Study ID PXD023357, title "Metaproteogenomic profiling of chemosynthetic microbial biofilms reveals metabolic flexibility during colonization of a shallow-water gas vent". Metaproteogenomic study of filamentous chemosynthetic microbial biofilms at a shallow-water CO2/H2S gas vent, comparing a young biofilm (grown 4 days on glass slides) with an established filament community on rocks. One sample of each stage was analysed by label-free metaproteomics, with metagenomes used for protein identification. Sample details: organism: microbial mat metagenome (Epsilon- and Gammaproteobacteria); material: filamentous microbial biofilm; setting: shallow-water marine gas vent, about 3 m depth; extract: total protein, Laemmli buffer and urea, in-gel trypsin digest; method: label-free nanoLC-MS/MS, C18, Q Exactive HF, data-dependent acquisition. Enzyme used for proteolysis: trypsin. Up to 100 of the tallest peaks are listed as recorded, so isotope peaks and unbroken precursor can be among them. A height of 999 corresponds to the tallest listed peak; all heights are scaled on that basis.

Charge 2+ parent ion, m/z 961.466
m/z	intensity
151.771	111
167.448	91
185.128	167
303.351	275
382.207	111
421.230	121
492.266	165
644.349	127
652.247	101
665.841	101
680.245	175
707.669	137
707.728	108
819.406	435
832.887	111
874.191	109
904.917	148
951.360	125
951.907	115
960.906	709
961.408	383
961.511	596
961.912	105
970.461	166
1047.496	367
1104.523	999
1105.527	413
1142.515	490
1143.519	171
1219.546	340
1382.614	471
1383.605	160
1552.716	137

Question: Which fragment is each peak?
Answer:
ion	m/z
y3 +HHK	421.230
y4 +A	492.266
y7 +PTE	819.406
y9 +PM	1047.496
y10 +G	1104.523
y11 +D	1219.546
y12 +Y	1382.614
y14 +GL	1552.716
y17 2+ +AGQ	904.917
b2 +LA	185.128
y10 13C	1105.527

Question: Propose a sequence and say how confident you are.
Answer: LAGQGLYDGPMPTEAHHK (high)